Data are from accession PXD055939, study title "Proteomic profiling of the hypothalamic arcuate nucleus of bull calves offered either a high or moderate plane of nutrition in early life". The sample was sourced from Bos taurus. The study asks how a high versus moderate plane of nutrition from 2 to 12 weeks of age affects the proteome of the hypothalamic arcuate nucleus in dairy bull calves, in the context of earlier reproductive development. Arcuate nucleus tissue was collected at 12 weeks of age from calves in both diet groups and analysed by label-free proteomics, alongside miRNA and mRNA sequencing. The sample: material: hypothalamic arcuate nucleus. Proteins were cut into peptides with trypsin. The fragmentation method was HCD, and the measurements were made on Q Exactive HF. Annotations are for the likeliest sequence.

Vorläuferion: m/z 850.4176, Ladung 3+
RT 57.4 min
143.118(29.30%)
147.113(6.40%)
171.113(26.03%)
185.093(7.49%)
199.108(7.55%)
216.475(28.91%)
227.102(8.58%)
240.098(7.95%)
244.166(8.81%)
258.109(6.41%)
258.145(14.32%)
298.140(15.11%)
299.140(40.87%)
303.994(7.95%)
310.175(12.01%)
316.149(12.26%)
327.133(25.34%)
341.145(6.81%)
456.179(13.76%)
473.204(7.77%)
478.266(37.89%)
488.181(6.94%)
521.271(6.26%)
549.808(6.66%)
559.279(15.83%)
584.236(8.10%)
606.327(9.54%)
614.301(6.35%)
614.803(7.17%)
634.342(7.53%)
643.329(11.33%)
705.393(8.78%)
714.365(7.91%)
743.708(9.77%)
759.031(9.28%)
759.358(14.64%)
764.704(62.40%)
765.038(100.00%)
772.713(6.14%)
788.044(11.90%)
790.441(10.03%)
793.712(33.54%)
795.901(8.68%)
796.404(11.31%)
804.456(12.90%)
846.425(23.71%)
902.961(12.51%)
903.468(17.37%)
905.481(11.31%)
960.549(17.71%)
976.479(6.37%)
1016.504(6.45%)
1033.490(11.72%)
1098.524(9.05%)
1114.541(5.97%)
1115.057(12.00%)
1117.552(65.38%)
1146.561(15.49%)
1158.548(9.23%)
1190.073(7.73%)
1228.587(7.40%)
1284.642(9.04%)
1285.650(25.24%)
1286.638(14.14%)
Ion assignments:
| m/z | ion |
|---|---|
| 143.118 | a2 |
| 147.113 | y1 |
| 171.113 | b2 |
| 258.145 | b3 |
| 310.175 | y2 |
| 341.145 | int. PEN |
| 478.266 | y4 |
| 488.181 | int. PENM[Oxidation] |
| 606.327 | y5 |
| 705.393 | y6 |
| 714.365 | y13^2+ |
| 764.704 | y20^3+ |
| 765.038 | y20^3+ isotope |
| 793.712 | y21^3+ |
| 795.901 | y14^2+ |
| 796.404 | y14^2+ isotope |
| 804.456 | y7 |
| 846.425 | y15^2+ |
| 902.961 | y16^2+ |
| 903.468 | y16^2+ isotope |
| 960.549 | y9 |
| 976.479 | y17^2+ |
| 1033.490 | y18^2+ |
| 1146.561 | y20^2+ |
| 1190.073 | y21^2+ |
ID: AVSPENM[Oxidation]ITYSENHGVVVQPAYK - secure, 99%
Intensity explained: 50% | Bond coverage: 15 of 22 | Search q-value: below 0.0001 | Observed mass: 2548.231 Da | Residues whose order the peaks leave open: A1-V2, P4-E5, S11-H14, G15-V16, P20-A21